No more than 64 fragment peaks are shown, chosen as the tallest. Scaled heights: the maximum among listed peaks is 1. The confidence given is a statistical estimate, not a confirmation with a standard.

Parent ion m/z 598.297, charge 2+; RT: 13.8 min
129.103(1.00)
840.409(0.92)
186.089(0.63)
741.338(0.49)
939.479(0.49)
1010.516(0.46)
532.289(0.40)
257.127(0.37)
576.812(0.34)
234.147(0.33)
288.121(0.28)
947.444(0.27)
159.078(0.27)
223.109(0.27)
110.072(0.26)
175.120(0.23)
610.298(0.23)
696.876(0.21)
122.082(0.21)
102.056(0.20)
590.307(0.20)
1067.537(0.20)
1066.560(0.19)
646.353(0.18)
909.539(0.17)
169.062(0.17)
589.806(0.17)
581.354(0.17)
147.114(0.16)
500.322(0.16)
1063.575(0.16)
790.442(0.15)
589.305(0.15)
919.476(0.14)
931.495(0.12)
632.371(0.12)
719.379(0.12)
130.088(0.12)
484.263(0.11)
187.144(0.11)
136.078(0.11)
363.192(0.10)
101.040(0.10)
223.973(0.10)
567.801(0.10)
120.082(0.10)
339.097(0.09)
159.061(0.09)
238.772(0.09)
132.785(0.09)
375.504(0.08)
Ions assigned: y1 +R (175.120); y5 (610.298); y6 +M (741.338); y7 +V (840.409); y8 +V (939.479); y9 +A (1010.516); b2 +GQ (186.089); b3 +A (257.127); b2-NH3 (169.062); b9-NH3 (947.444); imm. Y (136.078)
Putative peptide: GQAVVMNTYGR
ID confidence: 90%
Formula: C50H82N16O16S
Matched intensity: 37%
Observed mass: 1194.579 Da
Residues whose order the peaks leave open: G1-Q2, N7-G10
Probable co-eluting peptide: KFESAGVIESK (2+, m/z 597.83): y1 (147.114); y2 (234.147); y3 (363.192); b7 (719.379); y8 (790.442); y9 (919.476)

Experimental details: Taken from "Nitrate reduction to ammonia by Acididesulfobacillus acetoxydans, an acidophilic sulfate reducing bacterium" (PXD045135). The biological material was derived from Acididesulfobacillus acetoxydans. Recorded for this sample: strain: DSM 29876; material: cells; medium: anoxic basal medium with glycerol and yeast extract; time: mid-exponential phase; treatment: nitrate as electron acceptor (20 mM nitrate). Digested with trypsin. Fragmentation by HCD; spectra measured on Orbitrap Exploris 480.